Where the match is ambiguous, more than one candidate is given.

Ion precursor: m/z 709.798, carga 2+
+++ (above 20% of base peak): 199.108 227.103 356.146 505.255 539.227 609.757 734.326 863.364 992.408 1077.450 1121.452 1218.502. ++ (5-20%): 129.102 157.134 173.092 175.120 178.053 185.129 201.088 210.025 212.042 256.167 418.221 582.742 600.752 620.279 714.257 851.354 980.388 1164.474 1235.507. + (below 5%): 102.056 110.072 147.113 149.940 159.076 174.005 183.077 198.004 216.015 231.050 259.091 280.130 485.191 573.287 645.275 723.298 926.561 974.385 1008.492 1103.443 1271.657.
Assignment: EAPEEENDSGWR - confident, 99%
Molecular formula: C58H83N17O25
Cleavages seen: 10 of 11
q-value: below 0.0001
Protein: Immunity protein Imm33 domain-containing protein (PA2504, Q9I0X8)
Protein positions: 134-145
Order not fixed by the main ion series: G10-W11
Ions assigned:
a1	102.056
a2	173.092
y1	175.120
b2-H2O	183.077
PE-CO internal	199.108
b2	201.088
PE internal	227.103
EE internal	259.091
b3-H2O	280.130
PEE internal	356.146
y3	418.221
PEEE internal	485.191
y4	505.255
y10-H2O++	600.752
y10++	609.757
y5	620.279
y11++	645.275
PEEEND internal	714.257
y6	734.326
y7	863.364
y8	992.408
y9-H2O	1103.443
y9	1121.452
y10	1218.502
Further peaks fit a co-eluting peptide: AIASPEGAC(cam)C(cam)VER [z=2] - b2 185.129, b3 256.167, y7 851.354, y9 1077.450, y10 1164.474

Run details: The sample analysed here came from Pseudomonas aeruginosa PAO1. Recorded for this sample: strain: PAO1; material: cell lysate; medium: iron-starvation medium. enzyme=trypsin. Measured on Q Exactive.